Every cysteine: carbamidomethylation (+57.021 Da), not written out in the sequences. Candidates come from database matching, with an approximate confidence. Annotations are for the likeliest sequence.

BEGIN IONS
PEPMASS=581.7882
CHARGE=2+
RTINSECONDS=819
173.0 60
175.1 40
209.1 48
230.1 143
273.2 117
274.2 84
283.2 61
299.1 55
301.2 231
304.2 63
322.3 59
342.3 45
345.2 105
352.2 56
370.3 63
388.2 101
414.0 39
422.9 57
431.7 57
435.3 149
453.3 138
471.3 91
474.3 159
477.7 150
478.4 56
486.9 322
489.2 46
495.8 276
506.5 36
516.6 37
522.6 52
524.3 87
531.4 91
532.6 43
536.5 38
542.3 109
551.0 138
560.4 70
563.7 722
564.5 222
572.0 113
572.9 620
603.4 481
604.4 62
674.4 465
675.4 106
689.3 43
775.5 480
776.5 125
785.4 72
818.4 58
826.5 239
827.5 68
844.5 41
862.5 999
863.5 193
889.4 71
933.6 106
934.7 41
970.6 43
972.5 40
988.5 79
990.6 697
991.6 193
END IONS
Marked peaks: b2 (173.0), y1 (175.1), b3 (230.1), a4 (273.2), b4-H2O (283.2), b4 (301.2), y3 (345.2), b5-H2O (370.3), b5 (388.2), b6-H2O (471.3), y4 (474.3), y10-H2O 2+ (486.9), b6 (489.2), y10 2+ (495.8), y11 2+ (531.4), b7-H2O (542.3), b7 (560.4), prec-H2O 2+ (572.9), y5 (603.4), y5 isotope (604.4), y6 (674.4), y6 isotope (675.4), b8 (689.3), y7 (775.5), y7 isotope (776.5), b9 (818.4), y8-H2O (844.5), y8 (862.5), y8 isotope (863.5), b10 (889.4), y9 (933.6), y9 isotope (934.7), b11-H2O (970.6), y10-H2O (972.5), b11 (988.5), y10 (990.6), y10 isotope (991.6)
Top candidate: TAGASTAEEAVR
Confidence: 0.99
Molecular formula: C46H79N15O20
Monoisotopic mass: 1161.5626 Da
Error: -0.6 ppm
Explained intensity: 71%
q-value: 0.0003
Protein: Thiazole synthase (thiG, O31618)
Protein positions: 72-83
Organism: Bacillus subtilis
Neutral mass: 1161.562 Da

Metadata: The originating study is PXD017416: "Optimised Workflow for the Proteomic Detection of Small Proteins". Species sampled: Bacillus subtilis subsp. subtilis str. 168. Sample details: strain: 168 trp+; material: cells (intracellular proteins); extract: Arg-C digest; method: LTQ Orbitrap Elite, CID. Fragmentation | CID. Expect fragment mass errors of up to 0.5 m/z.